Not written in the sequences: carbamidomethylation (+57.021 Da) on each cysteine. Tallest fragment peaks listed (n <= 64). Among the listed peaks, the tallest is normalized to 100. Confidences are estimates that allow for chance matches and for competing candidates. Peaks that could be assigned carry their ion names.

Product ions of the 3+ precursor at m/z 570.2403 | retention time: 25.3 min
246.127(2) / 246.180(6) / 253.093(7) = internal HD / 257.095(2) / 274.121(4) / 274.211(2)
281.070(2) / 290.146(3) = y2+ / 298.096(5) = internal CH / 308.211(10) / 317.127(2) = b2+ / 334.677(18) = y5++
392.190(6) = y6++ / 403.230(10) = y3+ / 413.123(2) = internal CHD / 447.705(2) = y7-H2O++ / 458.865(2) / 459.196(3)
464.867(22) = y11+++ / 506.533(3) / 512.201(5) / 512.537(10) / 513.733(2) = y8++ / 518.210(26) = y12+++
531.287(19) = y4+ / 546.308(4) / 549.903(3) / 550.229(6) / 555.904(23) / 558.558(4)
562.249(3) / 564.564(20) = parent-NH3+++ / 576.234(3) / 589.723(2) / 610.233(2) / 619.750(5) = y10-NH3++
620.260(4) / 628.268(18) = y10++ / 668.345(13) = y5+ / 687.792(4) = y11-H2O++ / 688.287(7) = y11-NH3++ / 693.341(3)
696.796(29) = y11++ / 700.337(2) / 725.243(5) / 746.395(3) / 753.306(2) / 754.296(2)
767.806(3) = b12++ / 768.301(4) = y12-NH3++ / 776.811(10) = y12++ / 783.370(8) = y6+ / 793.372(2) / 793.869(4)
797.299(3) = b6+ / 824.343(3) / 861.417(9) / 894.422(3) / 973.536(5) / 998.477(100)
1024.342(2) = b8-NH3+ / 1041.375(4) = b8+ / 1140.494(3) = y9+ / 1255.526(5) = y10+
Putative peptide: [Carbamyl]-LCHDNNEDHQLDR, probability 99%
Mods: carbamylation on the N-terminus; Elemental formula: C66H101N25O27S; Error: -1.7 ppm; Matched intensity: 51%; Source protein: RING finger and CHY zinc finger domain-containing protein 1 (RCHY1, Q96PM5); Residues: 42-54; Protein's organism: Homo sapiens; Observed mass: 1707.699 Da

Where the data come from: The sample under study is from Homo sapiens. The sample: strain: BT-474; material: cultured breast cancer cells; extract: full proteome, hydrophilic strong anion exchange fractionation; fraction: 19. Enzymatic digestion was performed using trypsin. Fragmented using HCD.